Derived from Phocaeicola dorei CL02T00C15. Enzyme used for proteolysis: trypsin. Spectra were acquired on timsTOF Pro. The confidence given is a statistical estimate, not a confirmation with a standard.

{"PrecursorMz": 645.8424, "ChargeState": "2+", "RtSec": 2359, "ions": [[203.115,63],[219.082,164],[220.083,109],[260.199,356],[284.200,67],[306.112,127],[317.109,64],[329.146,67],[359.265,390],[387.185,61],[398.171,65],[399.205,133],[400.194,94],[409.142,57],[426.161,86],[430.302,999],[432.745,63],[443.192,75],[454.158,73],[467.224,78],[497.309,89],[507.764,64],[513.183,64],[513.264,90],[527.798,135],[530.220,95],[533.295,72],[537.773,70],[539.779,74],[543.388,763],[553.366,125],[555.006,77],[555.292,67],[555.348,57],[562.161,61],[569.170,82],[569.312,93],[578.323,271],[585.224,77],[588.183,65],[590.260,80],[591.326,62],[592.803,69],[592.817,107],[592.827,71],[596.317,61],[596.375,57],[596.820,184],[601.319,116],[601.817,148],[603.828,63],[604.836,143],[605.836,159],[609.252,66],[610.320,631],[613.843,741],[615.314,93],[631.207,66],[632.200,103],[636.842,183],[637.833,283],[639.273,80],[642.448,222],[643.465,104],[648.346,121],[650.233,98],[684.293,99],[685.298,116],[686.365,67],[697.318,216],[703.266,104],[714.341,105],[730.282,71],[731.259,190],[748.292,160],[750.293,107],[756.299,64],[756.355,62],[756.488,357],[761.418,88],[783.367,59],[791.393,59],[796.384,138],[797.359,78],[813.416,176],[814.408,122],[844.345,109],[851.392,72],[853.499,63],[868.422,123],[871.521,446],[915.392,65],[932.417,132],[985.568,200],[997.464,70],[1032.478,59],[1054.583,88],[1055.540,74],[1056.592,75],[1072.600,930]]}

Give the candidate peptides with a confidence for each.
* AM(+15.99)SNDNVIAVLK: 99%

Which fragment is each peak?
y2+ = 260.199, y3+ = 359.265, y4+ = 430.302, y5+ = 543.388, y6+ = 642.448, y7+ = 756.488, y8+ = 871.521, y9+ = 985.568, y10+ = 1072.600, y11++ = 610.320, b2+ = 219.082, b3+ = 306.112, b7+ = 748.292, b9+ = 932.417, y10-H2O+ = 1054.583, y10-H2O++ = 527.798, y11-CH4SO++ = 578.323, y11-H2O++ = 601.319, b6-CH4SO+ = 585.224, b6-H2O+ = 631.207, b6-NH3+ = 632.200, b7-CH4SO+ = 684.293, b7-H2O+ = 730.282, b7-NH3+ = 731.259, b8-NH3+ = 844.345, b9-NH3+ = 915.392, precursor-CH4SO++ = 613.843, precursor-H2O++ = 636.842, int(SND) = 317.109, int(DNV) = 329.146, int(NDNV) = 443.192, y11-H2O++ isotope = 601.817

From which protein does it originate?
DUF3869 domain-containing protein (E1J06_15280, A0AAX2R639), residues 189 to 200; it is shared, with other genes numbering 2.